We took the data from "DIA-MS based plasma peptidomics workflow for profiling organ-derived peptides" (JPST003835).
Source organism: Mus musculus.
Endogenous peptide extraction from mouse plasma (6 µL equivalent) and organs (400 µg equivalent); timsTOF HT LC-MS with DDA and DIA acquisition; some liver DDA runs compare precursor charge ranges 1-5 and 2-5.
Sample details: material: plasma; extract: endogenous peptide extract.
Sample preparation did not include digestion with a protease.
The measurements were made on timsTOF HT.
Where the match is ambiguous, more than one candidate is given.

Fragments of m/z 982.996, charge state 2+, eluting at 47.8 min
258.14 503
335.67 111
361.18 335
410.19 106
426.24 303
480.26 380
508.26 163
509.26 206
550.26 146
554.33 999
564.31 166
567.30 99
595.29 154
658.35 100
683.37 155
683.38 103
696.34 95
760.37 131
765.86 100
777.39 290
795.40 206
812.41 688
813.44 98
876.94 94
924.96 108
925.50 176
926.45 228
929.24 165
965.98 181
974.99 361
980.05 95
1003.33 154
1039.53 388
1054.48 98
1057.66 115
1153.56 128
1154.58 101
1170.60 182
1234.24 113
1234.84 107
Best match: VNFFSSLMNLEEKPAPAA (high)
Chemical formula: C89H137N21O27S; Theoretical neutral mass: 1963.9713 Da; Cleavages seen: 11 of 17; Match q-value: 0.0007; From protein: Apolipoprotein A-II (Apoa2, P09813); Position in protein: 84-101; Organism: Mus musculus; Precursor neutral mass: 1963.977 Da; Stretches of unproven order: V1-F3, S6-L7, P14-A15, P16-A18
Matched peaks:
554.33 y6
812.41 y8
258.14 y3
1039.53 y10
480.26 a4
361.18 b3
426.24 y5
777.39 b7-18
926.45 b8
795.40 b7
1170.60 y11
925.50 y9
508.26 b4
683.37 y7
595.29 b5
1153.56 b10